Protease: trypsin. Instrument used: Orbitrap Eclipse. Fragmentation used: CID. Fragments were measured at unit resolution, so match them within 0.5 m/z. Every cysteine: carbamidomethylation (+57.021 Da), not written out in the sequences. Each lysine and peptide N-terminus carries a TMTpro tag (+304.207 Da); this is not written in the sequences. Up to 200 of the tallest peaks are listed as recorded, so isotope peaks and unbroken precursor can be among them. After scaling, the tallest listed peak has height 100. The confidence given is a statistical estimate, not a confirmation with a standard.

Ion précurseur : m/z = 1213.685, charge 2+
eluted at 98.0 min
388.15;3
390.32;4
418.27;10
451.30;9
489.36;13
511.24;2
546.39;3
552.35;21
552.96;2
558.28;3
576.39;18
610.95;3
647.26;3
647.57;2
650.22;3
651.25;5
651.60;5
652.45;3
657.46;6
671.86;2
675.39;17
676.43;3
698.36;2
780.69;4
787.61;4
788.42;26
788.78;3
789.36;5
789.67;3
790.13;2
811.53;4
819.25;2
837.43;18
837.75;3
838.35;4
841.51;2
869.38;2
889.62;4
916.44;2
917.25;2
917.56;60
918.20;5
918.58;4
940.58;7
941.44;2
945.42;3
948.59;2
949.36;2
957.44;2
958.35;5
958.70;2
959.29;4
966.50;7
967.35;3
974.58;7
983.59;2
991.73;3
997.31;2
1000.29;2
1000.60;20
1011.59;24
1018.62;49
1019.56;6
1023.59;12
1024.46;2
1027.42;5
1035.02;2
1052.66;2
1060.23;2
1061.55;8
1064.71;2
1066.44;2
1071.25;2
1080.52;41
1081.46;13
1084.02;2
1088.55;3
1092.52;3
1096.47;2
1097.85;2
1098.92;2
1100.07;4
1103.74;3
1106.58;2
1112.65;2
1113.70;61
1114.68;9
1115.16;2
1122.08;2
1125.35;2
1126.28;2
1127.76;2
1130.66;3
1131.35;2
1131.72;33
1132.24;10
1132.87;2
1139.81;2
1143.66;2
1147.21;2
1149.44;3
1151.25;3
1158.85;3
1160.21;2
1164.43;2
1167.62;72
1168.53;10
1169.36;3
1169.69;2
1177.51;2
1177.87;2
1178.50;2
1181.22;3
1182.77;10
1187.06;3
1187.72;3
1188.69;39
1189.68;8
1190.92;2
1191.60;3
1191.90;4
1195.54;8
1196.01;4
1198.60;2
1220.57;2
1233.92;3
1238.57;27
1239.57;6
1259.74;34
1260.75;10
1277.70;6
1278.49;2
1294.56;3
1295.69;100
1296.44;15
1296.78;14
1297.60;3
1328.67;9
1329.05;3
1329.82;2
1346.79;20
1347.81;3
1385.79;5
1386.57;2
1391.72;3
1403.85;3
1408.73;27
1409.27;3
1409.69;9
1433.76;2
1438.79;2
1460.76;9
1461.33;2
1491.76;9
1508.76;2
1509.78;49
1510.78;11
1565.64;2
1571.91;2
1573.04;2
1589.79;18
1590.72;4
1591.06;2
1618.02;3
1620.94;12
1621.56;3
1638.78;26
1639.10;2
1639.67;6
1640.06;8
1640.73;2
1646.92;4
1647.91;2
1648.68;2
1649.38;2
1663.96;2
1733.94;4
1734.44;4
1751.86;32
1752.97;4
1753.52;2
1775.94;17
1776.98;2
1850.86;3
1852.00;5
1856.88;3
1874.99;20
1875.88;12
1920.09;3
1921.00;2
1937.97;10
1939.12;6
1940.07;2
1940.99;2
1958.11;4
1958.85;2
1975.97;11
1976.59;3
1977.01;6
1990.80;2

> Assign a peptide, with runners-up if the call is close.
1) LASVLETLGASGGEGEVTK [99%]

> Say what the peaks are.
390.32 a1, 418.27 b1, 451.30 y1, 489.36 b2, 552.35 y2, 558.28 b3-18, 576.39 b3, 657.46 b4-18, 675.39 b4, 676.43 b4 13C, 788.42 b5, 837.43 y5, 889.62 a6, 917.56 b6, 966.50 y6, 967.35 y6 13C, 1000.60 b7-18, 1018.62 b7, 1019.56 b7 13C, 1023.59 y7, 1024.46 y7 13C, 1080.52 y8, 1081.46 y8 13C, 1103.74 a8, 1113.70 b8-18, 1114.68 b8-18 13C, 1131.72 b8, 1167.62 y9, 1168.53 y9 13C, 1188.69 b9, 1189.68 b9 13C, 1238.57 y10, 1239.57 y10 13C, 1259.74 b10, 1260.75 b10 13C, 1277.70 y11-18, 1295.69 y11, 1328.67 b11-18, 1346.79 b11, 1347.81 b11 13C, 1385.79 b12-18, 1391.72 y12-17, 1403.85 b12, 1408.73 y12, 1460.76 b13, 1491.76 y13-18, 1509.78 y13, 1510.78 y13 13C, 1589.79 b14, 1590.72 b14 13C, 1638.78 y14, 1646.92 b15, 1647.91 b15 13C, 1733.94 y15-18, 1751.86 y15, 1752.97 y15 13C, 1775.94 b16, 1776.98 b16 13C, 1856.88 b17-18, 1874.99 b17, 1875.88 b17 13C, 1920.09 y17-18, 1937.97 y17, 1939.12 y17 13C, 1958.11 b18-18, 1975.97 b18

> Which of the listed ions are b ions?
b1, b2, b3, b4, b5, b6, b7, b8, b9, b10, b11, b12, b13, b14, b15, b16, b17 and b18.

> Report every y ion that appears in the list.
y1, y2, y5, y6, y7, y8, y9, y10, y11, y12, y13, y14, y15 and y17.

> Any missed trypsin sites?
It has none.